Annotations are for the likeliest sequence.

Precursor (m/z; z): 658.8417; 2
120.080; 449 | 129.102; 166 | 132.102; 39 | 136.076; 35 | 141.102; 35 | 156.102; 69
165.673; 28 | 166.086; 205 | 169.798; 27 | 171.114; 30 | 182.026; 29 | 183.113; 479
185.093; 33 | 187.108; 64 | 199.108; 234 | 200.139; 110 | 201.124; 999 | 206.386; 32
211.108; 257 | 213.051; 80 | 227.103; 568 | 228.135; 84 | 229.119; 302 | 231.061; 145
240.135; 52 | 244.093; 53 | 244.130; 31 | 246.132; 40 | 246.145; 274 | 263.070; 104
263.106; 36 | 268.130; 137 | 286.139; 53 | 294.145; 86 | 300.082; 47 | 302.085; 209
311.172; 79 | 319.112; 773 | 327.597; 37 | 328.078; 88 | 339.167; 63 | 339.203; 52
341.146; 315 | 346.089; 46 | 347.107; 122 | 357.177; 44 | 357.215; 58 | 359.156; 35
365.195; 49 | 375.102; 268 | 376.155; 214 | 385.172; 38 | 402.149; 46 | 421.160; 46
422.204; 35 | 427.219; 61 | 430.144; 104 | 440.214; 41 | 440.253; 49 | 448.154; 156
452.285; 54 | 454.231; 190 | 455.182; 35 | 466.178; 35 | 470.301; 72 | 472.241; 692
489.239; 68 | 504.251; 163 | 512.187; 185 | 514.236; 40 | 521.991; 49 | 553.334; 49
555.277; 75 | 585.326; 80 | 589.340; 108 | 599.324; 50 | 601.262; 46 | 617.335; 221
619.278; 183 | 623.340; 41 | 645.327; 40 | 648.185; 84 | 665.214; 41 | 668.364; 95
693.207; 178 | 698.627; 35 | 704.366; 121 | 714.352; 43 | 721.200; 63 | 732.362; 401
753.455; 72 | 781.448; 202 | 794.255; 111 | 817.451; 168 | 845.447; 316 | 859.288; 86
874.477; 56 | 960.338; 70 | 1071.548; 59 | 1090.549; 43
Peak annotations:
ion	m/z
y1	132.102
y2	246.145
y5	585.326
b2	229.119
b3	357.215
b4	472.241
b5	619.278
b6	732.362
b7	845.447
b9	1071.548
y2-H2O	228.135
y3-H2O	357.177
y7-CH4SO	781.448
b2-H2O	211.108
b3-H2O	339.203
b4-H2O	454.231
b5-CH4SO	555.277
b5-H2O	601.262
b6-CH4SO	668.364
b6-H2O	714.352
a2	201.124
a6	704.366
a7	817.451
PEN internal	341.146
DM(ox)I internal	376.155
DM(ox)II internal	489.239
LKDM(ox) internal	504.251
Proposed sequence: DLKDM(ox)IIPENL (99%)
Precursor error: -0.4 ppm | Species: Caenorhabditis elegans | Observed mass: 1315.669 Da | Residues the ladder does not order: D1-L2, P8-E9

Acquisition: In terms of species, the sample is from Caenorhabditis elegans. Sample details: strain: syp-4::ha(ie29); gfp::cosa-1(meIs8); genotype: HA-tagged SYP-4, GFP-tagged COSA-1; material: meiotic nuclei from germline; time: young adult (48 hours after L1); medium: peptone-enriched nematode growth medium with E. coli OP50; treatment: bait: anti-HA antibody (SYP-4::HA); extract: anti-HA immunoprecipitation, in-gel digestion. Protein cleavage by chymotrypsin.